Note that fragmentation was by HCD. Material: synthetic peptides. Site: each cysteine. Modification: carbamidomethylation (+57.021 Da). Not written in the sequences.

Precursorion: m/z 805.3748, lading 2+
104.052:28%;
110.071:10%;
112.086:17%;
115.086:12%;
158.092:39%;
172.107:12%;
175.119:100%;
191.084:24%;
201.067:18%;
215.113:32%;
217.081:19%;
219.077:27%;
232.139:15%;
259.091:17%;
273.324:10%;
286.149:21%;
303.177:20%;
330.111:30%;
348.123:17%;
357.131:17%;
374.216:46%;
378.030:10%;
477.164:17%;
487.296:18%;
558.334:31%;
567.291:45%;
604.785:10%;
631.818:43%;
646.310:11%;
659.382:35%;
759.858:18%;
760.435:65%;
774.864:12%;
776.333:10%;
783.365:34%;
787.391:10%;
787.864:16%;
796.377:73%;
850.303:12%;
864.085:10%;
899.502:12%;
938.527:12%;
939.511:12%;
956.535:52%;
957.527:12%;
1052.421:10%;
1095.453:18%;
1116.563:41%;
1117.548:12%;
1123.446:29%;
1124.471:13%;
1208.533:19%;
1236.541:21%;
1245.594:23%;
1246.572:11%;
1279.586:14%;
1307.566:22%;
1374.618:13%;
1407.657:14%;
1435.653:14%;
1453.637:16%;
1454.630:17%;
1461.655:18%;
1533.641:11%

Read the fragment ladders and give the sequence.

With m/z 805.3748 and charge 2+, the precursor has a neutral mass of 1608.735 Da.

y series from the C-terminal end, starting value H2O + H+ (19.018):
y1 175.119: +156.101 = R
y2 232.139: +57.020 = G
y3 303.177: +71.038 = A
y4 374.216: +71.039 = A
y5 487.296: +113.080 = L/I
y6 558.334: +71.038 = A
y7 659.382: +101.048 = T
y8 760.435: +101.053 = T
Beyond the last y ion, up to the whole peptide (MH+): 849.31 = a gap, left open

Here is the b series, read from the N-terminus and starting from a proton (1.007):
b2 219.077: +218.070 = a gap (could be A + M(+15.99), or M + S, in either order)
b3 348.123: +129.046 = E
b4 477.164: +129.041 = E
b ion 850.303: +373.139 = a gap, left open
b ion 1123.446: +273.143 = a gap, left open
b ion 1236.541: +113.095 = L/I
b ion 1307.566: +71.025 = A
Gap between the last b ion and the whole peptide (MH+, less water): 284.17 = a gap (could be Q + R, in either order)

Combined: {218.070}EE{373.139}TTALAAGR. These steps give only the mass of each gap. Mass does not tell L from I, so L stands for either.

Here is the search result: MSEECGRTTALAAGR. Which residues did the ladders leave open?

218.070 = MS (calculated 218.073)
373.139 = C(+57.02)GR (calculated 373.153)
Total: 1608.735 Da calculated, 1608.735 Da from the precursor.

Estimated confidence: 0.99
Interpreted peaks:
104.052,immonium M
112.086,immonium R-17
158.092,y1-17
175.119,y1
191.084,a2
201.067,b2-18
215.113,y2-17
217.081,int SE
219.077,b2
232.139,y2
259.091,int EE
286.149,y3-17
303.177,y3
330.111,b3-18
348.123,b3
374.216,y4
477.164,b4
487.296,y5
558.334,y6
567.291,y11^2
631.818,y12^2
659.382,y7
760.435,y8
796.377,prec-18^2
850.303,b7
899.502,y9-17
956.535,y10-17
1052.421,b9
1095.453,a10
1116.563,y11-17
1123.446,b10
1208.533,a11
1236.541,b11
1245.594,y12-17
1307.566,b12
1374.618,y13-17
1435.653,b14
1461.655,y14-17